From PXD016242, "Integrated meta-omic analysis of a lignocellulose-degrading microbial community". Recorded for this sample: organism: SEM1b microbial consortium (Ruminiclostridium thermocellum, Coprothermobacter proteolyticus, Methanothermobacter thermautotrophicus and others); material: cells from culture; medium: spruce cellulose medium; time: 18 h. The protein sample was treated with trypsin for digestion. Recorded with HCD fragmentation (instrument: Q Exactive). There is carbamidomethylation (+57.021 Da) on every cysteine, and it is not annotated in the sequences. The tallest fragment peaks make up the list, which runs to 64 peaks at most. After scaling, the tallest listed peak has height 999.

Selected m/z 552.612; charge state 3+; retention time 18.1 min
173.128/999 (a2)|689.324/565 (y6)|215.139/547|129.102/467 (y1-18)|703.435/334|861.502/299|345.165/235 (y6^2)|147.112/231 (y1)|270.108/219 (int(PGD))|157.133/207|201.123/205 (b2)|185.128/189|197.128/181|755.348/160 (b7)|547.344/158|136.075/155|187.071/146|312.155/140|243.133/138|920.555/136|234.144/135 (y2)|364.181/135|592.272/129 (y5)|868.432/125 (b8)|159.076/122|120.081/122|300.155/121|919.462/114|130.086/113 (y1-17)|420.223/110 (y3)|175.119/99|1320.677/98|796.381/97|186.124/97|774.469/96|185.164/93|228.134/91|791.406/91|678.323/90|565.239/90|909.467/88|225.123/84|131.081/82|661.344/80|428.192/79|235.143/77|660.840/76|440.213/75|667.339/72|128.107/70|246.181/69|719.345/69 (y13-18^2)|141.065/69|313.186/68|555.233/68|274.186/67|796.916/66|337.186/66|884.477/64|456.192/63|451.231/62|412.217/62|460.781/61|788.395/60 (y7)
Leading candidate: SIGNHM(ox)VLVPGDWSK
Posterior probability: 99%
Modified residues: oxidation on M6
Theoretical neutral mass: 1654.8137 Da
Bond coverage: 8 of 14
Protein match: L-fucose isomerase (COPRO5265_0283, B5Y7A3)
Location: 334-348
Species: Coprothermobacter proteolyticus
Measured neutral mass: 1654.814 Da
Order not fixed by the main ion series: S1-I2, G3-V7, G11-D12
Further peaks fit a co-eluting peptide: TVGELLSGKPADKIEYTEVR, charge 4, m/z 552.05; its peaks: 175.119 -> y1, 274.186 -> y2, 667.339 -> y5, 796.381 -> y6, 909.467 -> y7, 1320.677 -> y11